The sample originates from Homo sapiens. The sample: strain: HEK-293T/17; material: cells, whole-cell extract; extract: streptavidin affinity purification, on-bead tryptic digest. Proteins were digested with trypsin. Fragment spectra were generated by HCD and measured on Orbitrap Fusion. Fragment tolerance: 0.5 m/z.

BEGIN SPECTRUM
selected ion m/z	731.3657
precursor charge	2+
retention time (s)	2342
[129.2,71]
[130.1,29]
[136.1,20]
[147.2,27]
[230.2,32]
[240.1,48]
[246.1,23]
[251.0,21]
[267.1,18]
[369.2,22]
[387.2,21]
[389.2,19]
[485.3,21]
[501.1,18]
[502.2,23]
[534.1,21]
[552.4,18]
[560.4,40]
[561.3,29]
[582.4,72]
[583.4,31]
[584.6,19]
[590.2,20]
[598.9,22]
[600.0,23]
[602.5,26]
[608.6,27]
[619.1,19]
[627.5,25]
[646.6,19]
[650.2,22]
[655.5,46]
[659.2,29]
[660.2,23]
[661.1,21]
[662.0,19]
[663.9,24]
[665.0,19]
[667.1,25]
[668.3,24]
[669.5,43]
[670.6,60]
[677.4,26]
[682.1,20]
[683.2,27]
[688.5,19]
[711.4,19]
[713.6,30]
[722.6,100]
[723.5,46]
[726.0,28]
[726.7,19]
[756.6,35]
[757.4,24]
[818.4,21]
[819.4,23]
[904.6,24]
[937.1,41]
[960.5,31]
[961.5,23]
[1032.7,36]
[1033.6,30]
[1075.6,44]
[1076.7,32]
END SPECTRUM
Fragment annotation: y1-18 (129.2) | y1 (147.2) | a2 (230.2) | b2-18 (240.1) | b3-18 (369.2) | b3 (387.2) | y4 or b4-17 (485.3) | b4 (502.2) | y5 (582.4) | y5 13C (583.4) | y12^2+ (667.1) | y6 (669.5) | prec-18^2+ (722.6) | y7 (756.6) | y9 (960.5) | y9 13C (961.5) | y10 (1075.6) | y10 13C (1076.7)
Proposed peptides: {"EKEN(deam)GFSSPPQIK": "near certain, 98%"}
Mods: deamidation on N4; Monoisotopic mass: 1460.7147 Da; Precursor error: +1.5 ppm; Source protein: DNA topoisomerase 1 (TOP1, P11387); Organism: Homo sapiens; Observed mass: 1460.717 Da